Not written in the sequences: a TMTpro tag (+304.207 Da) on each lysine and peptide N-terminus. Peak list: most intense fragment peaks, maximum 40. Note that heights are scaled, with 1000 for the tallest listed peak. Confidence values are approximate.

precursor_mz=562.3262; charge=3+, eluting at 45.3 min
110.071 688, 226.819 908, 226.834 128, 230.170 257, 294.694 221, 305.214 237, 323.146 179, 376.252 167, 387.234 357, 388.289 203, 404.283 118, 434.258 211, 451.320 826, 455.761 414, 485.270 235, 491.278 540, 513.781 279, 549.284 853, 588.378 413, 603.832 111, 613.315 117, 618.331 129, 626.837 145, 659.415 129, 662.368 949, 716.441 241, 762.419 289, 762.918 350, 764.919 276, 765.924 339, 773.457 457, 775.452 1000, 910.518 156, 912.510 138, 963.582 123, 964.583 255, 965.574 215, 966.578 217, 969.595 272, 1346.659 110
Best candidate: EDLLHGGAHK [confident, 99%]
PTMs: only the fixed ones | Chemical formula: C62[13C]14H123N17[15N]4O21 | Backbone bonds with an ion: 9 of 9 | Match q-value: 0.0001 | Order taken from the database: none
Matched peaks:
110.071	H immonium
294.694	y2(2+)
305.214	intact tag
323.146	int. HGGA
387.234	y5(2+)
434.258	b1
451.320	y1
455.761	y6(2+)
485.270	b6(2+)
513.781	b7(2+)
549.284	b2
588.378	y2
659.415	y3
662.368	b3
716.441	y4
773.457	y5
775.452	b4
910.518	y6
912.510	b5

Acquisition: Digestion enzyme: trypsin. Spectrometer: Orbitrap Fusion Lumos.